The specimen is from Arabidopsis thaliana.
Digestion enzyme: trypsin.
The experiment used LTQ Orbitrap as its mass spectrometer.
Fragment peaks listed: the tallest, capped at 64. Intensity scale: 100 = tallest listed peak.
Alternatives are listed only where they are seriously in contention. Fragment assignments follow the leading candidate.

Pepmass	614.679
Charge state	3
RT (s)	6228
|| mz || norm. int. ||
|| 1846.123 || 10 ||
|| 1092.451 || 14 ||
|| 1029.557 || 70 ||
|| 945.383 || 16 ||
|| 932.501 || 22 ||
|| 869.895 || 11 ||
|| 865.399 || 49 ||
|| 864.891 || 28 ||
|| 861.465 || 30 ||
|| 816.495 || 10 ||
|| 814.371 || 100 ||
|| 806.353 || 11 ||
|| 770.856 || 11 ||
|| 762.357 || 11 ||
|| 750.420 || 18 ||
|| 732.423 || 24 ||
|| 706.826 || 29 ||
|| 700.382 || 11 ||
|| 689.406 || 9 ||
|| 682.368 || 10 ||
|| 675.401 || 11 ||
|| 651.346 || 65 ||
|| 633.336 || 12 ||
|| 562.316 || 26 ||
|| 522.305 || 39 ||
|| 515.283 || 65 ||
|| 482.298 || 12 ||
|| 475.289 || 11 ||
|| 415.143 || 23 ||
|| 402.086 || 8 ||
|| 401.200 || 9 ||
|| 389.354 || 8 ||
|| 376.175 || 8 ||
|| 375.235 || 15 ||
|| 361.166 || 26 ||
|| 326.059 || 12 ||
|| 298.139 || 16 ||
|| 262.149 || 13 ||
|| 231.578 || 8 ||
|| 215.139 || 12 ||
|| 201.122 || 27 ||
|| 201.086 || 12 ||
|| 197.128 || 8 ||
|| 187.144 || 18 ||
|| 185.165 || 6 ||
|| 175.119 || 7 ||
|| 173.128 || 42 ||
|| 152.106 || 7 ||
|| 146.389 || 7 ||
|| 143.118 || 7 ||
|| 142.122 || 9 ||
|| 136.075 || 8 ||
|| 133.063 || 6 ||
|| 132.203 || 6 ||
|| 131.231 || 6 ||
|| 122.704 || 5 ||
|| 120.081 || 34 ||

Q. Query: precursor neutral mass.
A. Result 1841.015 Da; calc: (m/z − 1.00728) × 3.

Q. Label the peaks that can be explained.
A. a2 173.128, b2 201.122, internal-PAE 298.139, internal-TVAE 401.200, y5 475.289, b5-H2O 482.298, y11^2 515.283, y6 562.316, y7 675.401, b7-H2O 682.368, b7 700.382, y8 732.423, y9 861.465, y10 932.501, y11 1029.557

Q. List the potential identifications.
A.
1) SLVTVAEIPAEGLSGLGTK, 0.99

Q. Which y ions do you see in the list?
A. y5, y6, y7, y8, y9, y10 and y11.

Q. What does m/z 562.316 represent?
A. The peak at m/z 562.316 is y6: the last 6 residues (SGLGTK), charge 1+.